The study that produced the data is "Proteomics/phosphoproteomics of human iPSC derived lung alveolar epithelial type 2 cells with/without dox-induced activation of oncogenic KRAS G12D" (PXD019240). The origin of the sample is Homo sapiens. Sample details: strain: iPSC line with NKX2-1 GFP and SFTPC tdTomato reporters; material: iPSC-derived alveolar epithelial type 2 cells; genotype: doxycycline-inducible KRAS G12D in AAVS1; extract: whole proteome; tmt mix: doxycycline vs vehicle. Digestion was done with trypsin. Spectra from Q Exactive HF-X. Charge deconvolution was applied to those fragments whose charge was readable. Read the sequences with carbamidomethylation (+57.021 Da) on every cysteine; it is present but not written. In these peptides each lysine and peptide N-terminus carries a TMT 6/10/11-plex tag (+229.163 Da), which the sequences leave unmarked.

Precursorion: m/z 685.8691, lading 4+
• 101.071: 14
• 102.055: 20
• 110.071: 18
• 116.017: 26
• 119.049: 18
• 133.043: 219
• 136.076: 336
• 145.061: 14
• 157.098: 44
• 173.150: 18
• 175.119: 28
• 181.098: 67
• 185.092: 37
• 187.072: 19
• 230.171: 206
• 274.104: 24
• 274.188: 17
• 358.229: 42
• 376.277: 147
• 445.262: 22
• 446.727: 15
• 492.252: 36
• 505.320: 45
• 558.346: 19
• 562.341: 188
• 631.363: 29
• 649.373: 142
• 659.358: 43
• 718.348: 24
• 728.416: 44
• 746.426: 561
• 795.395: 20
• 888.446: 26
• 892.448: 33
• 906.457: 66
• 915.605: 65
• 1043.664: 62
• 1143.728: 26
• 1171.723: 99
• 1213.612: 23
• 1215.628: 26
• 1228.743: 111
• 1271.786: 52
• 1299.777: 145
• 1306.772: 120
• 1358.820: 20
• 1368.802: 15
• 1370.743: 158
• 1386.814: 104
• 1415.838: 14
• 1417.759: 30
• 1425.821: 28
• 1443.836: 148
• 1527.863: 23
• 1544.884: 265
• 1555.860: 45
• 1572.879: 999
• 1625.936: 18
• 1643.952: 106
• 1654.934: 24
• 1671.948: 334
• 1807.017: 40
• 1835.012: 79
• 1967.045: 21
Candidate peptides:
#1 QSIKQQGASGEVYCPSGEK, probability 99%
Molecular formula: C109[13C]12H197N28[15N]3O38S; Calculated mass: 2739.4470 Da; Error: +0.1 ppm; Matched intensity: 89%; Bond coverage: 18 of 18; Protein's organism: Homo sapiens; Measured neutral mass: 2739.447 Da; Residues the ladder does not order: none
Fragment matches: Imm-Q at 101.071 | Imm-E at 102.055 | Imm-C(cam) at 133.043 | Imm-Y at 136.076 | int. SG at 145.061 | int. PS-CO at 157.098 | int. PS at 185.092 | int. GE at 187.072 | tag ion at 230.171 | int. SGE at 274.104 | b1+ at 358.229 | y1+ at 376.277 | b2+ at 445.262 | y2+ at 505.320 | b3+ at 558.346 | y3+ at 562.341 | y4-H2O+ at 631.363 | y4+ at 649.373 | y5-H2O+ at 728.416 | y5+ at 746.426 | y6-H2O+ at 888.446 | y6+ at 906.457 | b4+ at 915.605 | b5+ at 1043.664 | a6+ at 1143.728 | b6+ at 1171.723 | b7+ at 1228.743 | a8+ at 1271.786 | b8+ at 1299.777 | a9+ at 1358.820 | b9-H2O+ at 1368.802 | precursor++ at 1370.743 | b9+ at 1386.814 | a10+ at 1415.838 | b10-H2O+ at 1425.821 | b10+ at 1443.836 | a11+ at 1544.884 | b11-NH3+ at 1555.860 | b11+ at 1572.879 | a12+ at 1643.952 | b12-NH3+ at 1654.934 | b12+ at 1671.948 | a13+ at 1807.017 | b13+ at 1835.012